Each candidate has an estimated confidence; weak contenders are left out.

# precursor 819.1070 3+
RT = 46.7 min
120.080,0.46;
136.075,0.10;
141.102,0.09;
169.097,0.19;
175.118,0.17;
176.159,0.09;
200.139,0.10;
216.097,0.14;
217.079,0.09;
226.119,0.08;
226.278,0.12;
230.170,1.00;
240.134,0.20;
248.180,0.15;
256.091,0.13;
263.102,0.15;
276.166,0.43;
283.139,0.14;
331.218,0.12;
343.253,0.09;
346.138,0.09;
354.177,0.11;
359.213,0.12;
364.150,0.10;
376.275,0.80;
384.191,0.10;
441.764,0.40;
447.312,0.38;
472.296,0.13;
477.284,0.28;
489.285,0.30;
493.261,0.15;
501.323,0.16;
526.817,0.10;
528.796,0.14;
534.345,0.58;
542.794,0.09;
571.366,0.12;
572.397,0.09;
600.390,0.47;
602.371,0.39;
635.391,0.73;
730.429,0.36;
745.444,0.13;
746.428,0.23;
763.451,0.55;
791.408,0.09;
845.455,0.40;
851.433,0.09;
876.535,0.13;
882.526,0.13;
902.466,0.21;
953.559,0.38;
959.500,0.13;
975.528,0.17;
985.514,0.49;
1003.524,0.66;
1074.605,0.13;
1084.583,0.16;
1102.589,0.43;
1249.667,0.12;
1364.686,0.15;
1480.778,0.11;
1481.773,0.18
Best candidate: [TMT6plex]-TGTLQDGTVFDTNIQTSAK[TMT6plex] - 0.99
Mods: a TMT 6/10/11-plex tag on the N-terminus and a TMT 6/10/11-plex tag on K19; Theoretical neutral mass: 2454.3008 Da; Precursor mass error: -0.7 ppm; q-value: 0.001; From protein: Peptidyl-prolyl cis-trans isomerase FKBP3 (FKBP3, Q00688); Location: 136-154; Measured neutral mass: 2454.299 Da; Peptide ends: one end was not made by the enzyme; Order taken from the database: G2-T3, G7-T8, T12-N13
Identified fragments: 376.28 is y1 | 447.31 is y2 | 534.35 is y3 | 635.39 is y4 | 763.45 is y5 | 876.54 is y6 | 331.22 is b1 | 489.29 is b3 | 602.37 is b4 | 730.43 is b5 | 845.46 is b6 | 1003.52 is b8 | 1102.59 is b9 | 1249.67 is b10 | 1364.69 is b11 | 745.44 is y5-H2O | 746.43 is y5-NH3 | 1074.61 is y8-NH3 | 985.51 is b8-H2O | 1084.58 is b9-H2O | 975.53 is a8 | 216.10 is int. TN | 263.10 is int. FD | 346.14 is int. FDT-H2O | 364.15 is int. FDT | 120.08 is imm. F | 230.17 is tag ion

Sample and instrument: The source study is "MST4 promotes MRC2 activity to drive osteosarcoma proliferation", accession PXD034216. Material from Homo sapiens was analysed. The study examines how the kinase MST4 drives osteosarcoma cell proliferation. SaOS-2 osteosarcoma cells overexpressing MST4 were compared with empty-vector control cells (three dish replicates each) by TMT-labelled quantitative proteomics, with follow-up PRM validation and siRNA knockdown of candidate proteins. Experimental condition: strain: SaOS-2; material: osteosarcoma cells; tmt mix: MST4 overexpression and empty vector control, three replicates each. Protease: trypsin. Instrument: Orbitrap Fusion (fragmentation by HCD).